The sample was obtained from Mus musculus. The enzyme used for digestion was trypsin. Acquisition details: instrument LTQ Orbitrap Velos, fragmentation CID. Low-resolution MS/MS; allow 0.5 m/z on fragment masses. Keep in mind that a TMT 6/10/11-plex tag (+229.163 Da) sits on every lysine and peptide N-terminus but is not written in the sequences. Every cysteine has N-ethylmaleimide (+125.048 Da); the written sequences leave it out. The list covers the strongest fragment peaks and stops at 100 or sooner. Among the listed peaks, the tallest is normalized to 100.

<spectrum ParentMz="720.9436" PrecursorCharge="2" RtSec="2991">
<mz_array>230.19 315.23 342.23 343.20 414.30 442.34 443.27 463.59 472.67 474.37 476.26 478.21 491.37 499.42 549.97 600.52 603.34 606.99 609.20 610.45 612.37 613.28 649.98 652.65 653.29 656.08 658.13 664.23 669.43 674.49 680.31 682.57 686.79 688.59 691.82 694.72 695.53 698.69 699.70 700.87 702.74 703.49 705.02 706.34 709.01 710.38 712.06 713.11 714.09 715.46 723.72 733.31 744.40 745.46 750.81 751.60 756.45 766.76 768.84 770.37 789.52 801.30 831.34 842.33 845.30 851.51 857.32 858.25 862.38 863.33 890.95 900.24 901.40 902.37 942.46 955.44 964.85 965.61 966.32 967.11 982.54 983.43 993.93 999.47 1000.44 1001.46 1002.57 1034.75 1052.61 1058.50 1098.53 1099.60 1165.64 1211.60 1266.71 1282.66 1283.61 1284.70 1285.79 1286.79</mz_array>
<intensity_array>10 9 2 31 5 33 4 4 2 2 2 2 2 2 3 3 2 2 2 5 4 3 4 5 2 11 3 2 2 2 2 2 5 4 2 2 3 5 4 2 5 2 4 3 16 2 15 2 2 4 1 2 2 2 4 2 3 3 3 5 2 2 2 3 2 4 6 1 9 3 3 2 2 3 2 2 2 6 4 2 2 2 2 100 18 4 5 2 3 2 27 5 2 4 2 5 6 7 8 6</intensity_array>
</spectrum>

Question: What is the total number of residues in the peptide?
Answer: 11 residues in total.

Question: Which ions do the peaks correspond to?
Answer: 476.26 y4; 999.47 y9; 1098.53 y10; 343.20 b1; 442.34 b2; 610.45 b4; 851.51 b6; 965.61 b7; 1052.61 b8; 1165.64 b9; 1266.71 b10; 982.54 y9-NH3; 315.23 a1; 414.30 a2; 695.53 a5; 712.06 prec-H2O^2+; 443.27 b2 M+1; 983.43 y9-NH3 M+1; 1000.44 y9 M+1; 1099.60 y10 M+1

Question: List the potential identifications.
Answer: LVPALQNSITR
Posterior probability: 99%

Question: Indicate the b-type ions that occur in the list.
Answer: b1, b2, b4, b6, b7, b8, b9 and b10.

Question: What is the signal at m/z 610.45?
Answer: m/z 610.45, ion b4, the first 4 residues (LVPA), charge 1+.

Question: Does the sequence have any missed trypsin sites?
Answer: Missed cleavages: none.